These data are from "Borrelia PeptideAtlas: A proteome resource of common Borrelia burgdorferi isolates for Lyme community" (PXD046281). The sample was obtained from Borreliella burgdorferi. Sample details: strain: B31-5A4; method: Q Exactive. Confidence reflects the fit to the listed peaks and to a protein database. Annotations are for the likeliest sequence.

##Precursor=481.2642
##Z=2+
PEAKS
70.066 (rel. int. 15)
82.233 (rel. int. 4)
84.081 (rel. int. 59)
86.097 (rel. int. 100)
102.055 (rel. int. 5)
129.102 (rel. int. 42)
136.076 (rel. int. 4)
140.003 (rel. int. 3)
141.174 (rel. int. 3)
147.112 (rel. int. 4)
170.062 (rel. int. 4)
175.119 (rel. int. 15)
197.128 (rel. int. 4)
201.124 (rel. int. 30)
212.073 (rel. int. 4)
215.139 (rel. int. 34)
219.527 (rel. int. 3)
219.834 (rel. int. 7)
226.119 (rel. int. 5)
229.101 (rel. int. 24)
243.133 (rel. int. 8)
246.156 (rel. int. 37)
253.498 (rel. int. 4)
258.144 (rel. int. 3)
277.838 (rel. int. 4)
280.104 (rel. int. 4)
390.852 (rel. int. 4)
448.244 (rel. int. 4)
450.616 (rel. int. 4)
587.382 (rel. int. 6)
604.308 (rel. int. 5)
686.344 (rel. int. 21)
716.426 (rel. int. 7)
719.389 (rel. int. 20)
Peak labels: -
ID: no peptide assigned
Precursor neutral mass: 960.514 Da